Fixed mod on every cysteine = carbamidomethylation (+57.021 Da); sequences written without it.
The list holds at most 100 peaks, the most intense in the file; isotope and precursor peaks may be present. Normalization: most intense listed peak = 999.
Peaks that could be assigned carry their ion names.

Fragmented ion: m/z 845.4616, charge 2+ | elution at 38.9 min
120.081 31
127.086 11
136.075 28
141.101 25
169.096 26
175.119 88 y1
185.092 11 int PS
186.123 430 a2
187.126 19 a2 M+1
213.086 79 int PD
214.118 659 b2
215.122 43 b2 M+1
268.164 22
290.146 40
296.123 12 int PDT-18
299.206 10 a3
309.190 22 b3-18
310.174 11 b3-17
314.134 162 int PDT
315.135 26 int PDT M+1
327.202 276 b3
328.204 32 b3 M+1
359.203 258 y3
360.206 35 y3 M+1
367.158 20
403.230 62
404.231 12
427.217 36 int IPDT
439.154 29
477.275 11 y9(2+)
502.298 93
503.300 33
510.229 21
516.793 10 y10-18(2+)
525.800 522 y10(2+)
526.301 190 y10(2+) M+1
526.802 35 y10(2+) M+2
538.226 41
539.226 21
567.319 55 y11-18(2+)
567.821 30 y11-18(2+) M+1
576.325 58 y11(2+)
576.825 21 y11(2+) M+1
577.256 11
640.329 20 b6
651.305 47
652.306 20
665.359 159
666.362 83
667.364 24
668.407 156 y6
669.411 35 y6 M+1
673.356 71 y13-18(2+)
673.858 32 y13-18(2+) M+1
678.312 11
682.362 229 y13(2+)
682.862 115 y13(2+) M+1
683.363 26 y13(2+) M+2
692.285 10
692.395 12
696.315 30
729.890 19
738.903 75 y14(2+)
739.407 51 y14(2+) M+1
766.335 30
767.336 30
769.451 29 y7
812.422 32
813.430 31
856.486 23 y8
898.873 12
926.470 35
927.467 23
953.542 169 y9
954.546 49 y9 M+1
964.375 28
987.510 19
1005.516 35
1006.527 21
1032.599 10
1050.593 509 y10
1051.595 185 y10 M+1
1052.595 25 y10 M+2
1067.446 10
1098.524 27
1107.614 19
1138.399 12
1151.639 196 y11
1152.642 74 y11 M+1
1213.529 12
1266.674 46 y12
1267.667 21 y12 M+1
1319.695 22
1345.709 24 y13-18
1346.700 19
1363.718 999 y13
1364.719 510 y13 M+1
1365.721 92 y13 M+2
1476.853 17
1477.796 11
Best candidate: NVIPDTPPSTPLVPSR - secure
Mods: none | Molecular formula: C75H124N20O24 | Calculated mass: 1688.9097 Da | Bond coverage: 11 of 15 | Protein's organism: Homo sapiens | Measured neutral mass: 1688.909 Da

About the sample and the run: The sample analysed here came from Homo sapiens. Protease: trypsin. The technique used to fragment the peptides was HCD.